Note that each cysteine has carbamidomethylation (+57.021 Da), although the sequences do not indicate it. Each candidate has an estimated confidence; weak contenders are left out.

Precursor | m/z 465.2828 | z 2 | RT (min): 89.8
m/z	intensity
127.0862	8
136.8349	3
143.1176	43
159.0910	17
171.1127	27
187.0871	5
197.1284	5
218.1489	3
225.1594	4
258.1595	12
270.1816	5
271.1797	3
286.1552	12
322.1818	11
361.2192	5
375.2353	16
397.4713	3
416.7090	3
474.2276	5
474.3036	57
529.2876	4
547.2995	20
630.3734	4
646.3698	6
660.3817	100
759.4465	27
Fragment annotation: 143.12: a2 | 159.09: imm W | 171.11: b2 | 258.16: int. VW-CO | 270.18: b3 | 271.18: y2-NH3 | 286.16: int. VW | 322.18: y5-NH3^2 | 375.24: y3 | 474.30: y4 | 529.29: int. WVSR | 660.38: y5 | 759.45: y6
What it could be:
#1 GLVWVSRI (98%)
Monoisotopic mass: 928.5494 Da
Explained intensity: 82%
Cleavages seen: 4 of 7
Precursor neutral mass: 928.551 Da

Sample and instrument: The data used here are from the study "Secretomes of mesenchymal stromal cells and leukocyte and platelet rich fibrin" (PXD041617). Species sampled: Homo sapiens. Conditioned media (48 h supplement-free culture or L-PRF), 3 kDa ultrafiltration, BCA assay, 10 µg protein trypsin digested; 0.5 µg peptides on Ultimate 3000 nano-LC with Orbitrap Exploris 480, label-free quantitation. Sample conditions: material: L-PRF conditioned medium; extract: conditioned medium, 3 kDa ultrafiltration. The peptides come from proteins digested with trypsin. Ion dissociation was performed by HCD.